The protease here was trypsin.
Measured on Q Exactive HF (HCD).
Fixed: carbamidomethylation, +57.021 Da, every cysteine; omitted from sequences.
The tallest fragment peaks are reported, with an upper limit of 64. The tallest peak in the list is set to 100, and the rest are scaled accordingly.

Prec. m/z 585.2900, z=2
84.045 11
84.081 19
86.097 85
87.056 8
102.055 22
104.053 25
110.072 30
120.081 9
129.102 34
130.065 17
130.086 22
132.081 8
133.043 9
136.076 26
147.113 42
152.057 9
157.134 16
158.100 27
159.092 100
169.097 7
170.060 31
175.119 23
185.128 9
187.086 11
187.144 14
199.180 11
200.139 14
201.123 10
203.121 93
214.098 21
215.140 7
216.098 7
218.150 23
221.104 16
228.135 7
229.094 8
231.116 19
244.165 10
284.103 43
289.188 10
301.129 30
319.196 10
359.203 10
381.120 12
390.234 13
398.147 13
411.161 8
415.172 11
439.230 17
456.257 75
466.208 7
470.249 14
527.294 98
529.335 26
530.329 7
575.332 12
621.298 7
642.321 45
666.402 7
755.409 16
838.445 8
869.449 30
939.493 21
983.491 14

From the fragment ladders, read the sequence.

A neutral mass of 1168.565 Da follows from the precursor at m/z 585.2900 with charge 2+.

The y ions, taken from the C-terminus, build up from water plus a proton (19.018):
y1 175.119: +156.101 = R
y3 359.203: +184.084 = possibly P + S (order not shown)
y4 456.257: +97.054 = P
y5 527.294: +71.037 = A
y6 642.321: +115.027 = D
y7 755.409: +113.088 = L/I
y8 869.449: +114.040 = N
y9 983.491: +114.042 = N
Interval from the last y ion to the full peptide (MH+): 186.08 = W

From a start of one proton (1.007), the b ions read from the N-terminal end:
b2 301.129: +300.122 = possibly H + Y, or N + W (order not shown)
b3 415.172: +114.043 = N

Sequence with mass gaps: WNNLDAP[184.084 Da]R. I and L are not distinguished.

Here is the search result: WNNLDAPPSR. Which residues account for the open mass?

PS accounts for the 184.084 gap (calc. 184.085).
Calculated mass 1168.563 Da; observed 1168.565 Da.

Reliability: 0.99
Matched peaks:
159.09  immonium W
527.29  y5
86.10  immonium L/I
456.26  y4
642.32  y6
284.10  b2-NH3
301.13  b2
869.45  y8
175.12  y1
439.23  y4-NH3
755.41  y7
983.49  y9
200.14  int. NL-CO
398.15  b3-NH3
415.17  b3
359.20  y3
229.09  int. NN
87.06  immonium N
169.10  int. AP
228.14  int. NL